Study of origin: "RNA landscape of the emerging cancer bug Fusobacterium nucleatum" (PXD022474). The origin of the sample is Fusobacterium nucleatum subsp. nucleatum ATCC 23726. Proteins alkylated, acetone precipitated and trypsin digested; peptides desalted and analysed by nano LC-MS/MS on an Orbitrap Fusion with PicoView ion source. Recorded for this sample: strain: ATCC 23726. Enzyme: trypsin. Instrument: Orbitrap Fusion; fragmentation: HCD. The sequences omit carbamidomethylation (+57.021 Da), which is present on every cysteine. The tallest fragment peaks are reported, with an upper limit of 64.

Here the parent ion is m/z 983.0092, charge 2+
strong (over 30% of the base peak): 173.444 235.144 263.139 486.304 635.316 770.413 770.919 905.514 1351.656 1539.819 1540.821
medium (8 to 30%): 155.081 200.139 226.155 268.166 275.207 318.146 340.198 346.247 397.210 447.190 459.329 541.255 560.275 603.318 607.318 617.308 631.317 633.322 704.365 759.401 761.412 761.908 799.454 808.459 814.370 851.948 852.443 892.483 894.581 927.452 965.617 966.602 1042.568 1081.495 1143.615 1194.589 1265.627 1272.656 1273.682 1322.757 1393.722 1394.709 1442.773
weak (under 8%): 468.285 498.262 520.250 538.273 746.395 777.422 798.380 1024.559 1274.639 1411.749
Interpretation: VYYPGLETHPGYEIAKK
Conf.: very high
Modifications: none | Monoisotopic mass: 1964.0044 Da | Precursor error: -0.3 ppm | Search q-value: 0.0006 | Observed mass: 1964.004 Da | Residues whose order the peaks leave open: V1-Y2, G5-L6, G11-E13
Fragment annotation:
155.08 → int(PG)
200.14 → int(AK)
235.14 → a2+
263.14 → b2+
268.17 → int(PGL)
275.21 → y2+
318.15 → int(YPG)
346.25 → y3+
397.21 → int(PGLE)
447.19 → int(PGYE)
459.33 → y4+
560.28 → int(PGYEI)
635.32 → int(PGLETH)
761.41 → y14-H2O++
761.91 → y14-NH3++
770.41 → y14++
770.92 → y14++ isotope
808.46 → y7+
851.95 → y15++
852.44 → y15++ isotope
905.51 → y8+
1024.56 → y9-H2O+
1042.57 → y9+
1143.62 → y10+
1272.66 → y11+
1442.77 → y13+
1539.82 → y14+
1540.82 → y14+ isotope